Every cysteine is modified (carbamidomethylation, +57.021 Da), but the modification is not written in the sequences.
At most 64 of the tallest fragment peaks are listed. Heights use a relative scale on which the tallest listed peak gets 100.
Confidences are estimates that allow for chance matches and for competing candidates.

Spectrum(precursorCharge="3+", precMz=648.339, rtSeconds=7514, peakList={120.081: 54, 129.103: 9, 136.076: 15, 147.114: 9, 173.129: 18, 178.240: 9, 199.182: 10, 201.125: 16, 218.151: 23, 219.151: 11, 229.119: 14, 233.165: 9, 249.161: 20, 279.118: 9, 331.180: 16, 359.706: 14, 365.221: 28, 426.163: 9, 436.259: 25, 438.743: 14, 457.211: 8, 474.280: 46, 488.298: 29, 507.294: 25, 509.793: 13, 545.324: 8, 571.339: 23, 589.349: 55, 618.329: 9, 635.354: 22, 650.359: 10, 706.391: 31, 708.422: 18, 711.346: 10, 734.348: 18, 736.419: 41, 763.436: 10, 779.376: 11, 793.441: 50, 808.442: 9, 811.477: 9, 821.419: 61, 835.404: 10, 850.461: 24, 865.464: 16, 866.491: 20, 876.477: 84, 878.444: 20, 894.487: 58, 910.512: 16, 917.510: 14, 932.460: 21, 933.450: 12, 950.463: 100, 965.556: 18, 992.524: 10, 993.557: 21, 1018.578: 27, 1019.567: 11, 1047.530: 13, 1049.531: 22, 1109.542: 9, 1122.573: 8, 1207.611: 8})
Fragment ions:
147.114 y_1 +K
218.151 y_2 +A
365.221 y_3 +F
436.259 y_4 +A
507.294 y_5 +A
635.354 y_6 +Q
706.391 y_7 +A
821.419 y_8 +D
950.463 y_9 +E
1049.531 y_10 +V
1207.611 y_12 +GT
488.298 b_4
589.349 b_5 +T
736.419 b_6 +F
793.441 b_7 +G
894.487 b_8 +T
993.557 b_9 +V
129.103 y_1-H2O
201.125 y_2-NH3
618.329 y_6-NH3
932.460 y_9-H2O
571.339 b_5-H2O
359.706 b_6-H2O++
876.477 b_8-H2O
438.743 b_8-H2O++
708.422 a_6
866.491 a_8
965.556 a_9
229.119 internal-VE
120.081 imm F
Ranked matches: {"RAFITFGTVEDAQAAFAK": "99%"}
PTMs: none
Theoretical neutral mass: 1941.9949 Da
Bonds covered: 14 of 17
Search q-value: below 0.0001
From protein: Nucleolin homolog 1 (nucl-1, O45181)
Residues: 678-695
Protein's organism: Caenorhabditis elegans
Residues whose order the peaks leave open: R1-I4

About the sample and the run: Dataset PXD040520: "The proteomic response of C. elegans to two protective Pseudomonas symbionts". Origin (species): Caenorhabditis elegans. Experimental condition: material: whole body; genotype: wild type; treatment: Pseudomonas lurida MYb11; time: 12 h post L4 (young adult); medium: peptone-free medium plates. Protein cleavage by trypsin. Peptides were fragmented with HCD and the spectra were recorded on Orbitrap Fusion Lumos.